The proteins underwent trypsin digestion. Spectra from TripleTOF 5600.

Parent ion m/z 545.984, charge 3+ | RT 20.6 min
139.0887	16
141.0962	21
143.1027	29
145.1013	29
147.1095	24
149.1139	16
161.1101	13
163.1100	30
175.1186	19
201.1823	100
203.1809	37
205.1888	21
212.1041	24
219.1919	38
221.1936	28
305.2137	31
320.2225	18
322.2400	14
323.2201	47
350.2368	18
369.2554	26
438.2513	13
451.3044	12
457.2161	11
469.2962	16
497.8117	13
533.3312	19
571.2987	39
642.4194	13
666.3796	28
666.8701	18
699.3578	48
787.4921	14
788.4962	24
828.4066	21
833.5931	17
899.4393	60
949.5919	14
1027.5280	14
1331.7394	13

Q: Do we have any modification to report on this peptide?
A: The answer is yes: an iTRAQ 8-plex tag on the N-terminus and an iTRAQ 8-plex tag on K1.

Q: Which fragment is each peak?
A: {"y1": 175.1186, "y5": 571.2987, "y7": 699.3578, "y8": 828.4066, "y9": 899.4393, "b1^2": 369.2554, "b3^2": 469.2962, "b4^2": 497.8117, "b5^2": 533.3312, "y4-NH3": 457.2161, "cleaved tag": 305.2137}

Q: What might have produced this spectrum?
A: (+304.21)-K(+304.21)AEGAPNQGR
Probability correct: 0.99

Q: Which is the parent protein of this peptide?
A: Ribosome-binding protein 1 (RRBP1, Q9P2E9), residues 211 to 220.